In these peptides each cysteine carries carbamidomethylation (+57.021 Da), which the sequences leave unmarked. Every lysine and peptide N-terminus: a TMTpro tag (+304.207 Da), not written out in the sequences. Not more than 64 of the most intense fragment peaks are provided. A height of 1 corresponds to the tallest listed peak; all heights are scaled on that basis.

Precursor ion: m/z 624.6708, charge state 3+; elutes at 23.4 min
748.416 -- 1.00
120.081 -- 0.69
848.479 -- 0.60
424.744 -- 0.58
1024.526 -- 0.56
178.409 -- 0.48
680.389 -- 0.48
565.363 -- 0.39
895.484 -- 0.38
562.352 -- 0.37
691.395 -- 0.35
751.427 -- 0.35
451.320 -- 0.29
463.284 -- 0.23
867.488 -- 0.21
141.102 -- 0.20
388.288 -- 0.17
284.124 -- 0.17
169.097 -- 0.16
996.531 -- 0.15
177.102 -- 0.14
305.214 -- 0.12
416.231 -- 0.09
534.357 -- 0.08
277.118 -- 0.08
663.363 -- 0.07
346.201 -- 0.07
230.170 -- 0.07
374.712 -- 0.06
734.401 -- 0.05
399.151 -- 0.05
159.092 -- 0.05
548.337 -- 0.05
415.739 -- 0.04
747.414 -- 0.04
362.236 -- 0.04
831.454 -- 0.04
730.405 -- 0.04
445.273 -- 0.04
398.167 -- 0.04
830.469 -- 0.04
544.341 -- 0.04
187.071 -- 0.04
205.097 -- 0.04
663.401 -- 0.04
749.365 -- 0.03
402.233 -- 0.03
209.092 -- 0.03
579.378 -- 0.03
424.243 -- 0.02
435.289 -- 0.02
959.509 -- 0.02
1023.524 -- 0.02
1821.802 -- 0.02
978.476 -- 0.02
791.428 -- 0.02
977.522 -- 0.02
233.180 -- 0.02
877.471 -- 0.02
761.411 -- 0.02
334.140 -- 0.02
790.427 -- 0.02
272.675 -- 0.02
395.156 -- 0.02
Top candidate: GTVEGFEPADNK
Estimated probability: 99%
PTMs: only the fixed ones
Calculated monoisotopic mass: 1870.9922 Da
Explained intensity: 86%
Bonds covered: 11 of 11
Organism: Homo sapiens
Measured neutral mass: 1870.991 Da
Assignments: F immonium (120.081), int(PA-CO) (141.102), int(PA) (169.097), int(GF-CO) (177.102), int(EG) (187.071), int(GF) (205.097), int(FE) (277.118), int(PAD) (284.124), tag ion (305.214), int(EGF) (334.140), b1 (362.236), int(PADN) (398.167), y5-H2O++ (415.739), y5-NH3++ (416.231), y5++ (424.744), a2 (435.289), b2-H2O (445.273), y1 (451.320), b2 (463.284), a3 (534.357), b3-H2O (544.341), y2-NH3 (548.337), b3 (562.352), y2 (565.363), y3-NH3 (663.363), a4 (663.401), y3 (680.389), b4 (691.395), b5-H2O (730.405), y4-NH3 (734.401), b5 (748.416), y4 (751.427), y5-H2O (830.469), y5-NH3 (831.454), y5 (848.479), a6 (867.488), b6-H2O (877.471), b6 (895.484), y6-H2O (959.509), y6 (977.522), a7 (996.531), b7 (1024.526)

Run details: Sample species: Homo sapiens. The protein sample was treated with trypsin for digestion. The fragmentation method was HCD, and the measurements were made on Orbitrap Fusion Lumos.